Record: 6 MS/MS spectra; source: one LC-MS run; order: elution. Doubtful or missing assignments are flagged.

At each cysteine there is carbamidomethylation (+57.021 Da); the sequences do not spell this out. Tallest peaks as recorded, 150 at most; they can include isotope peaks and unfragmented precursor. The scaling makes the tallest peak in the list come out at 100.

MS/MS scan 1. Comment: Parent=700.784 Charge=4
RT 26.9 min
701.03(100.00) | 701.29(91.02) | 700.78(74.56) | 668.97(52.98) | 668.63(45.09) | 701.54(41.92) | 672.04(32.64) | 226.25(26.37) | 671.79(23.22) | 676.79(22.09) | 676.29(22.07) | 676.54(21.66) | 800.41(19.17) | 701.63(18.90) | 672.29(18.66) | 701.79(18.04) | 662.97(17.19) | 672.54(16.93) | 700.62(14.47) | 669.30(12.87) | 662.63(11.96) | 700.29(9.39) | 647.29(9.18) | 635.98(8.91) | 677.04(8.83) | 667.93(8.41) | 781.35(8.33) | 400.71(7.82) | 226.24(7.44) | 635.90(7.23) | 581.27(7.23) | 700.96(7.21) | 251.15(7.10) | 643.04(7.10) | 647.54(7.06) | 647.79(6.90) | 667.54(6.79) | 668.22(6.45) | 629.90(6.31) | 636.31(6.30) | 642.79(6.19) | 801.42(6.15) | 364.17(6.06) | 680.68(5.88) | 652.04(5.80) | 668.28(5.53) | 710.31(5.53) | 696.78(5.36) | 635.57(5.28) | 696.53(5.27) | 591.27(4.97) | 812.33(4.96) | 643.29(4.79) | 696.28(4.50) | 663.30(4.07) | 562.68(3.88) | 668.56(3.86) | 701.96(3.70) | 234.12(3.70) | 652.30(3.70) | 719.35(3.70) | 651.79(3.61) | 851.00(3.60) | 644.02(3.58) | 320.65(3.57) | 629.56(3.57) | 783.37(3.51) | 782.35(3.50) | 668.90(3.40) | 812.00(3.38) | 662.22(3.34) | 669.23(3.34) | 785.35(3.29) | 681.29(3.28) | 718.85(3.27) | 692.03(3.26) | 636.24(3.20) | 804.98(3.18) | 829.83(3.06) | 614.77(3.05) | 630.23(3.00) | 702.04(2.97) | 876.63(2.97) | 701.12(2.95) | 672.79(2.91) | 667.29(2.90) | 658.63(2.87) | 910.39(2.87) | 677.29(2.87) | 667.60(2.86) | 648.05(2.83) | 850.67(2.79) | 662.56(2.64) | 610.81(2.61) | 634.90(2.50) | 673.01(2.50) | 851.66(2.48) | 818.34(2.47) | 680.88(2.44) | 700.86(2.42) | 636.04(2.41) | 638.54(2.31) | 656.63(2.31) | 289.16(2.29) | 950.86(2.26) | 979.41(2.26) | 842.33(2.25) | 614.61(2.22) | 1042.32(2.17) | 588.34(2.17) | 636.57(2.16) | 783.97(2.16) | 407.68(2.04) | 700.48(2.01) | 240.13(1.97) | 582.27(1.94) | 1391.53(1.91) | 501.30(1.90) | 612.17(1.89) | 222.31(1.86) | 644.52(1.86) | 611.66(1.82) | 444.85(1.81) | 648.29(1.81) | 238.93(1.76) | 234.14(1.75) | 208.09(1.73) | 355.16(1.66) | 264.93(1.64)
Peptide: IHHHDSSS(+79.97)SS(+79.97)ESEYEKPDSPSAVK (outside chance, 30%); or IHHHDSSS(+79.97)S(+79.97)SESEYEKPDSPSAVK (outside chance, 30%); or IHHHDSSSS(+79.97)S(+79.97)ESEYEKPDSPSAVK (outside chance, 15%); or IHHHDSS(+79.97)SSS(+79.97)ESEYEKPDSPSAVK (outside chance, 5%); or something else (outside chance, 20%)
Interpreted peaks (best match):
b2+ 251.15
b5++ 320.65
b6-H2O++ 355.16
b6++ 364.17
y8++ 400.71
b7++ 407.68
y5+ 501.30
y6+ 588.34
y11++ 610.81
p-H3PO4++++ 676.29
p-H3PO4++++ 13C 676.54
p-H3PO4++++ 13C2 676.79
p-H3PO4++++ 13C3 677.04
p-H2O++++ 696.28
p-NH3++++ 696.53
p-NH3++++ 13C 696.78
p++++ 700.78
p++++ 13C 701.03
p++++ 13C2 701.29
p++++ 13C3 701.54
y13++ 718.85
y13++ 13C 719.35
y14++ 783.37
y8+ 800.41
y8+ 13C 801.42
y21+++ 804.98
y22+++ 850.67
y22+++ 13C 851.00
y16++ 910.39

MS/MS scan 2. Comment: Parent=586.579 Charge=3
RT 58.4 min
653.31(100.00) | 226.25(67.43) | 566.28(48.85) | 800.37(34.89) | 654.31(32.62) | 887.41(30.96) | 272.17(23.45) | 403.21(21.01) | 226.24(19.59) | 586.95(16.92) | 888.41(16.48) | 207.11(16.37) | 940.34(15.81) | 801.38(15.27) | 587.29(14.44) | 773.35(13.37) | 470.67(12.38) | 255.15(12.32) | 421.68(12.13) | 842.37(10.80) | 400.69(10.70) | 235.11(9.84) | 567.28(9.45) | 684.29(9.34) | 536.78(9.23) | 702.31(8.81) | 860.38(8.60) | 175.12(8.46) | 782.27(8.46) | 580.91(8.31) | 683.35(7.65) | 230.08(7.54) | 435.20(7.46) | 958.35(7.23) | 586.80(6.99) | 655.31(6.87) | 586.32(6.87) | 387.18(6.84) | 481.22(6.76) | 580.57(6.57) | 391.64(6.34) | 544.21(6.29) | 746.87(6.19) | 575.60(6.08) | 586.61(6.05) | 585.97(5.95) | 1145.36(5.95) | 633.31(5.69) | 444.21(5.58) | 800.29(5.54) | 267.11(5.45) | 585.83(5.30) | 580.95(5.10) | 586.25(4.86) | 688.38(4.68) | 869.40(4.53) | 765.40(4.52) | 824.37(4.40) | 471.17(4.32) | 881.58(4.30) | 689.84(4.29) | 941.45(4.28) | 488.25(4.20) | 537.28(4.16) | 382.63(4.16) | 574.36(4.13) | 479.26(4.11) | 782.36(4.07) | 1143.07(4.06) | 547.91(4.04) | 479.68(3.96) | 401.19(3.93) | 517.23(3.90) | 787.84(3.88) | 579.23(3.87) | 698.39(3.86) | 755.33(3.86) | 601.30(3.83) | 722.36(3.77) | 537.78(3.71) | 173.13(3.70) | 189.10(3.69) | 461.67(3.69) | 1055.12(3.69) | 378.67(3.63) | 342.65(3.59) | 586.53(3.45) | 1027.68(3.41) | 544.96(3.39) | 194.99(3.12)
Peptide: DGSKGS(+79.97)STASFSYMPR (uncertain, 50%); or DGS(+79.97)KGSSTASFSYMPR (outside chance, 35%); or DGSKGSS(+79.97)TASFSYMPR (outside chance, 10%)
Interpreted peaks (best match):
y1+ 175.12
int. SF-CO 207.11
int. SF 235.11
y2-NH3+ 255.15
y2+ 272.17
b9-H3PO4++ 387.18
b8-H2O++ 391.64
y6++ 400.69
y6++ 13C 401.19
y3+ 403.21
y7-H2O++ 435.20
y7++ 444.21
b10-H2O++ 470.67
b10-H2O++ 13C 471.17
b10++ 479.68
b11-H2O++ 544.21
y4+ 566.28
y4+ 13C 567.28
p-H2O+++ 580.57
p-NH3+++ 580.91
y5+ 653.31
y5+ 13C 654.31
y5+ 13C2 655.31
b8-H3PO4+ 702.31
b9-H3PO4+ 773.35
b8-H2O+ 782.27
y6-H2O+ 782.36
b8+ 800.29
y6+ 800.37
y6+ 13C 801.38
b10-H3PO4+ 860.38
y7-H2O+ 869.40
y7+ 887.41
y7+ 13C 888.41
b10-H2O+ 940.34
b10+ 958.35

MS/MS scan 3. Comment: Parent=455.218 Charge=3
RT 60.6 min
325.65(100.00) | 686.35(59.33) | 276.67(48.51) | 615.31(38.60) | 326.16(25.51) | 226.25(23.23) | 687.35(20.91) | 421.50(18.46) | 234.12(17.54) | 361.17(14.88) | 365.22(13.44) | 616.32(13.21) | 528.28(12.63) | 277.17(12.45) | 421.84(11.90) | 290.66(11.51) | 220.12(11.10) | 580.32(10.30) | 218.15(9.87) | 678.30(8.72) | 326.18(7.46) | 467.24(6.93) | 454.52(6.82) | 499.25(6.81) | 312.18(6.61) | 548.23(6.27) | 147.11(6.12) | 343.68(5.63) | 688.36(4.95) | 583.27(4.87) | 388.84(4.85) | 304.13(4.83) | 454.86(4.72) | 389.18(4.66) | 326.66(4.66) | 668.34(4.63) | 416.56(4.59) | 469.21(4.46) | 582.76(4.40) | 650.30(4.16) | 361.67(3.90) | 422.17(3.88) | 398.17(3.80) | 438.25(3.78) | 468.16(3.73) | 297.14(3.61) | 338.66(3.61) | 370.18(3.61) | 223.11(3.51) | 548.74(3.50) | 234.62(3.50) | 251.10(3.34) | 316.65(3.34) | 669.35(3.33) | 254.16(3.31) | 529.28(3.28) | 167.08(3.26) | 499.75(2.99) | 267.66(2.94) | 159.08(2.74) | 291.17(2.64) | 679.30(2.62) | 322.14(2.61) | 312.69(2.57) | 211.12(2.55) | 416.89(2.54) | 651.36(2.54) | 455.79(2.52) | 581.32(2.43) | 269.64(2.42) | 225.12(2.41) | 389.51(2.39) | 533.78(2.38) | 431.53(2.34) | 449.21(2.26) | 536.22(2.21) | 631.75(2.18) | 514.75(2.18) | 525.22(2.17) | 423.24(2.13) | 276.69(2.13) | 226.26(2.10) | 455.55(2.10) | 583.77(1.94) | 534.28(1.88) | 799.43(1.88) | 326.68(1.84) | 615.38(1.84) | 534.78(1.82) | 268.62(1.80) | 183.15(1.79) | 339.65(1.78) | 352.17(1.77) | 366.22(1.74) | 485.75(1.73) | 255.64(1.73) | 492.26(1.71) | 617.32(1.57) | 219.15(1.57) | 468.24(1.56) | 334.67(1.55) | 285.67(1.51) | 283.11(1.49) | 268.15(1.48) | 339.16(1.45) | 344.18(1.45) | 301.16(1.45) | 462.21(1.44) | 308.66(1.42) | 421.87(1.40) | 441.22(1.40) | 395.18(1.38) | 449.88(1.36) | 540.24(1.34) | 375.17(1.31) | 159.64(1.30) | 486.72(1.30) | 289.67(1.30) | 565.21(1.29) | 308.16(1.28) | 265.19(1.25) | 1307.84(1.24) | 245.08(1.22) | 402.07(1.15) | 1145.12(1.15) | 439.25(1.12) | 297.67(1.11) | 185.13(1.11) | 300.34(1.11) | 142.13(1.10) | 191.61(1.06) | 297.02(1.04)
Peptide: GSRS(+79.97)PLASYFAK (probable, 95%)
Interpreted peaks:
y1+ 147.11
y2+ 218.15
y2+ 13C 219.15
b5-H3PO4++ 234.12
b5-H3PO4++ 13C 234.62
b5++ 283.11
b6-H3PO4++ 290.66
b6-H3PO4++ 13C 291.17
b3+ 301.16
int. ASY-H2O 304.13
y5++ 308.16
int. ASY 322.14
b7-H3PO4++ 326.18
b7-H3PO4++ 13C 326.68
y6-H2O++ 334.67
b6++ 339.65
y6++ 343.68
y6++ 13C 344.18
y3+ 365.22
y3+ 13C 366.22
b4-H3PO4+ 370.18
b7++ 375.17
int. SYF 398.17
p-H2O+++ 449.21
b5-H3PO4+ 467.24
b4+ 468.16
b5-H3PO4+ 13C 468.24
int. ASYF 469.21
y4+ 528.28
y4+ 13C 529.28
b5+ 565.21
b6-H3PO4+ 580.32
b6-H3PO4+ 13C 581.32
y5+ 615.31
y5+ 13C 616.32
y5+ 13C2 617.32
a6+ 650.30
b7-H3PO4+ 651.36
y6-H2O+ 668.34
y6-H2O+ 13C 669.35
b6+ 678.30
b6+ 13C 679.30
y6+ 686.35
y6+ 13C 687.35
y6+ 13C2 688.36
y7+ 799.43

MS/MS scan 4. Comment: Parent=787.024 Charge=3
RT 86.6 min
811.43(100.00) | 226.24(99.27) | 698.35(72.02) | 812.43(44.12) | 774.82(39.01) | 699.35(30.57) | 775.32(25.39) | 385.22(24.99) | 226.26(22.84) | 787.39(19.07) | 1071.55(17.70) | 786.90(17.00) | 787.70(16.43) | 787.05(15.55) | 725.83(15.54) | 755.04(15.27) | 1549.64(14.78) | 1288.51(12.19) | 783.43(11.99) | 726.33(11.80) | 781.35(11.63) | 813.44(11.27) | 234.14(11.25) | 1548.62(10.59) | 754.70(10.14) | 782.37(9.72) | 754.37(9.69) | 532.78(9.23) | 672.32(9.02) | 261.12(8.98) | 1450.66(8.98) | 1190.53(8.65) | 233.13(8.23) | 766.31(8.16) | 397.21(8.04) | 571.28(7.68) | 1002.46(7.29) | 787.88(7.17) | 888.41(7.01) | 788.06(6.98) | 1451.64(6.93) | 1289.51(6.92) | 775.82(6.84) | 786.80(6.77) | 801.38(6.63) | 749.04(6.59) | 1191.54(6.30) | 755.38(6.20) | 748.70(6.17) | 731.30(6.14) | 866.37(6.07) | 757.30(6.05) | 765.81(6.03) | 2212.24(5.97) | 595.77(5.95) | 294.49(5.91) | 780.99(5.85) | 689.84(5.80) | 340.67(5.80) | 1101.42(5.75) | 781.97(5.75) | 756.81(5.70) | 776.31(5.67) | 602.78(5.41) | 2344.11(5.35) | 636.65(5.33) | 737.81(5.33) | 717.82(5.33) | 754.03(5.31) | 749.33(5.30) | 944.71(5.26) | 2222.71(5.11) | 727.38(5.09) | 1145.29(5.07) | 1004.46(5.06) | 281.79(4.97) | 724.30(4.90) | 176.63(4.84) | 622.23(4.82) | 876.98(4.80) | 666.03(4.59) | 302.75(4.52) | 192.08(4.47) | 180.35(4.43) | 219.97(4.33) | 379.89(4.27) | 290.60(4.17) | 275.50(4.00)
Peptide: RLDPSEIPYSTNS(+79.97)FTSSYSK (probable, 85%); or RLDPSEIPYSTNSFT(+79.97)SSYSK (outside chance, 5%)
Interpreted peaks (best match):
b4-NH3++ 233.13
y2+ 234.14
int. PY 261.12
b6-H2O++ 340.67
b3+ 385.22
y3+ 397.21
y5+ 571.28
y11-H3PO4++ 595.77
y6+ 672.32
b6+ 698.35
b6+ 13C 699.35
y13-H3PO4++ 725.83
y13-H3PO4++ 13C 726.33
y13-H2O++ 765.81
y13-NH3++ 766.31
y13++ 774.82
y13++ 13C 775.32
y13++ 13C2 775.82
p-NH3+++ 781.35
y14-H3PO4++ 782.37
a7+ 783.43
y7-H2O+ 801.38
b7+ 811.43
b7+ 13C 812.43
y8-H3PO4+ 888.41
y9-H3PO4+ 1002.46
b9+ 1071.55
y11-H3PO4+ 1190.53
y11+ 1288.51
y11+ 13C 1289.51
y13-H3PO4+ 1450.66
y13+ 1548.62
y13+ 13C 1549.64

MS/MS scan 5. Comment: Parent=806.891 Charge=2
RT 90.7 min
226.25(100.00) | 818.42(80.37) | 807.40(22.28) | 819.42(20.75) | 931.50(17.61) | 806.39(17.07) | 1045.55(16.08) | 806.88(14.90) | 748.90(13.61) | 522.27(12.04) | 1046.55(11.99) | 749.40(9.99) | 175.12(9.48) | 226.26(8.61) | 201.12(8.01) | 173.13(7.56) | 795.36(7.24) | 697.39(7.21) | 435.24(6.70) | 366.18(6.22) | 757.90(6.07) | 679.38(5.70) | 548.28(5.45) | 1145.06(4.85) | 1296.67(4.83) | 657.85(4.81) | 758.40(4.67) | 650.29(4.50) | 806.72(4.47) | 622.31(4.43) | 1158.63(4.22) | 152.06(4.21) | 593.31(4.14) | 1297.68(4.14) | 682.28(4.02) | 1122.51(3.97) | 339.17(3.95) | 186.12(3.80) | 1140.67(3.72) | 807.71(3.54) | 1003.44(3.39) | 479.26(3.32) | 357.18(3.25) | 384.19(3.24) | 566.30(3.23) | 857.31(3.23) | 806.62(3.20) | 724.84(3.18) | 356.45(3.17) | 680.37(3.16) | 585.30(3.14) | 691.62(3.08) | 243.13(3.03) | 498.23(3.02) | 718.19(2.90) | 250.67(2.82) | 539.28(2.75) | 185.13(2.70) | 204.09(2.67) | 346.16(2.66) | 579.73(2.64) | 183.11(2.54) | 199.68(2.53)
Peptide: SLSS(+79.97)LNLPQASPYR (uncertain, 60%); or SLS(+79.97)SLNLPQASPYR (uncertain, 40%)
Interpreted peaks (best match):
a2+ 173.13
y1+ 175.12
b2-H2O+ 183.11
b2+ 201.12
b4-H3PO4+ 357.18
int. PQAS 384.19
y3+ 435.24
y4+ 522.27
y5+ 593.31
y12-H3PO4++ 657.85
b6+ 682.28
b7-H3PO4+ 697.39
p-H3PO4++ 757.90
p-H3PO4++ 13C 758.40
b7+ 795.36
y7+ 818.42
y7+ 13C 819.42
y8+ 931.50
y9+ 1045.55
y9+ 13C 1046.55
y10+ 1158.63

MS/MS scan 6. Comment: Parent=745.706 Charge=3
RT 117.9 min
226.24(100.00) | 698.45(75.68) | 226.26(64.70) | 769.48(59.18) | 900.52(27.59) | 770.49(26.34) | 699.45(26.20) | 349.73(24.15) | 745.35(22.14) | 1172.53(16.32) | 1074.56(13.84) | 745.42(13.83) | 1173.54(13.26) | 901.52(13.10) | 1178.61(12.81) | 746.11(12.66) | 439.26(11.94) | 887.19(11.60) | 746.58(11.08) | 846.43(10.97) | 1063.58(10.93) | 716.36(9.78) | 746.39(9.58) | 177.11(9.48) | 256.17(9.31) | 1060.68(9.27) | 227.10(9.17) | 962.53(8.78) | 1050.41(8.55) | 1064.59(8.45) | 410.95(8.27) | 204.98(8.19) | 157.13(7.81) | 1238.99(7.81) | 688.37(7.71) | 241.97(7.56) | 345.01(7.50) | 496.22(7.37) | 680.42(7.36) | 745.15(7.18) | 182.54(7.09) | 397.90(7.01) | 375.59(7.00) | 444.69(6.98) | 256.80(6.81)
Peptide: ALAYS(+79.97)TVGTLDYMAPEVLLK (uncertain, 55%); or ALAYST(+79.97)VGTLDYMAPEVLLK (outside chance, 20%); or ALAYSTVGT(+79.97)LDYMAPEVLLK (outside chance, 10%)
Interpreted peaks (best match):
a2+ 157.13
int. PE 227.10
b3+ 256.17
y6++ 349.73
int. PEVL 439.26
y6-H2O+ 680.42
b7-H3PO4+ 688.37
y6+ 698.45
y6+ 13C 699.45
y7+ 769.48
y7+ 13C 770.49
b9-H3PO4+ 846.43
y8+ 900.52
y8+ 13C 901.52
y9+ 1063.58
b11-H3PO4+ 1074.56
b11+ 1172.53
b11+ 13C 1173.54
y10+ 1178.61

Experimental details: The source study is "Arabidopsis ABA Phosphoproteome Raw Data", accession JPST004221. This one is from Arabidopsis thaliana. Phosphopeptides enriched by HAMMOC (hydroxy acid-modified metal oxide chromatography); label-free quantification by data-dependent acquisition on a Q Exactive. Recorded for this sample: strain: Col-0; genotype: wild type; material: root; treatment: abscisic acid (ABA); dose: 50 µM; time: 0 min; extract: phosphopeptide enrichment (HAMMOC). The proteins underwent trypsin digestion. Instrument: Q Exactive, HCD.